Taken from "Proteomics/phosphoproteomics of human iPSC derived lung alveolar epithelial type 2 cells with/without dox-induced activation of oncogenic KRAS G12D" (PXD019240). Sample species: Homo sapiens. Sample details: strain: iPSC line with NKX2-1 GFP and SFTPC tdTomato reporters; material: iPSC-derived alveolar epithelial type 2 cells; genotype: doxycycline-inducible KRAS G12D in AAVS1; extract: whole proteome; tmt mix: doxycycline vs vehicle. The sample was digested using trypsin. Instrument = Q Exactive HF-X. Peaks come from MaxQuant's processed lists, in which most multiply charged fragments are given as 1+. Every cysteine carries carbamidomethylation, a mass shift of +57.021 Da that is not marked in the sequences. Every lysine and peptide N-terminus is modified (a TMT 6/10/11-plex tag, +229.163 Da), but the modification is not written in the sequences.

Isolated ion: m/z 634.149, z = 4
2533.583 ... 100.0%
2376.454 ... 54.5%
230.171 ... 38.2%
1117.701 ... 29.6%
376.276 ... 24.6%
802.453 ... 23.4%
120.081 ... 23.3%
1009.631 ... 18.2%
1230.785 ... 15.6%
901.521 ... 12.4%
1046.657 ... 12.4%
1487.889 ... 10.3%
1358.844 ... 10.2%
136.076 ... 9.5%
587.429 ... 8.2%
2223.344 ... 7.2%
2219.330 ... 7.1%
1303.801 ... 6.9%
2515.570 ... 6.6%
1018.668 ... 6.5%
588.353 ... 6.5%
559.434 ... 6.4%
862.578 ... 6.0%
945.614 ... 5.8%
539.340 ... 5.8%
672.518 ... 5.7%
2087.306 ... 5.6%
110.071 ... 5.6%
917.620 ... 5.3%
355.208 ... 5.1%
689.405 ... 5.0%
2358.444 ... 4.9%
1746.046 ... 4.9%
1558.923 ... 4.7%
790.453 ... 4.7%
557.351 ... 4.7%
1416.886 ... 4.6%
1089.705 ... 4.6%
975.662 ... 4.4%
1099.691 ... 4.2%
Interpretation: KISGTTALQEALKEK
Estimated confidence: 0.99
Molecular formula: C102[13C]16H205N23[15N]4O32
Monoisotopic mass: 2532.5662 Da
Intensity explained: 59%
Stretches of unproven order: I2-T5, K13-E14
Ions assigned: 2533.583 -> parent | 230.171 -> whole tag | 1117.701 -> b7 | 376.276 -> y1 | 1230.785 -> b8 | 1046.657 -> b6 | 1487.889 -> b10 | 1358.844 -> b9 | 587.429 -> b1 | 1303.801 -> y7 | 1018.668 -> a6 | 559.434 -> a1 | 862.578 -> y3 | 945.614 -> b5 | 672.518 -> a2 | 917.620 -> a5 | 1558.923 -> b11 | 1416.886 -> y8 | 1089.705 -> a7 | 975.662 -> y4 | 1099.691 -> b7-H2O